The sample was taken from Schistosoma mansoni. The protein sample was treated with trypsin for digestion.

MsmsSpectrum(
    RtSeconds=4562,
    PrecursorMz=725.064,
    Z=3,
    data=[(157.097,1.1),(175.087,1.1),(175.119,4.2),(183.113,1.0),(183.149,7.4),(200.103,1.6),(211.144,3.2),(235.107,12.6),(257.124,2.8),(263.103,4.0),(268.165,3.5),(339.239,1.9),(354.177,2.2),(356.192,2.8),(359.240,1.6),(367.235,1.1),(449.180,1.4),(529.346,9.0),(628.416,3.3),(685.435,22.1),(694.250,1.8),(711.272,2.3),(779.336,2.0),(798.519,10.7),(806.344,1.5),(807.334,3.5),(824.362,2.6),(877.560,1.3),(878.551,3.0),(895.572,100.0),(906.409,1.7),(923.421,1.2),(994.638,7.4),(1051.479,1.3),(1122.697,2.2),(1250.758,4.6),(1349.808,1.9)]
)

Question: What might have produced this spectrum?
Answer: DFYGGNGIVGAQVPLGVGIALR, 99%

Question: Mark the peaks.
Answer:
y1 +R 175.119
y3 +AL 359.240
y5 +GI 529.346
y6 +V 628.416
y7 +G 685.435
y8 +L 798.519
y9 +P 895.572
y10 +V 994.638
y11 +Q 1122.697
y13 +GA 1250.758
b2 +DF 263.103
b7 711.272
b8 +I 824.362
b9 +V 923.421
b11 +GA 1051.479
y9-NH3 878.551
b7-NH3 694.250
b8-H2O 806.344
b8-NH3 807.334
a2 235.107
int(VG) 157.097
int(PL-CO) 183.149
int(AQ) 200.103
int(PL) 211.144
int(GAQ) 257.124
int(PLG) 268.165
int(VGAQ) 356.192
int(VPLG) 367.235

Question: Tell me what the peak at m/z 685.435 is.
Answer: The signal at m/z 685.435 is annotated y7: the last 7 residues (GVGIALR), charge 1+.

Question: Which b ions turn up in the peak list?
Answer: b2, b7, b8, b9 and b11.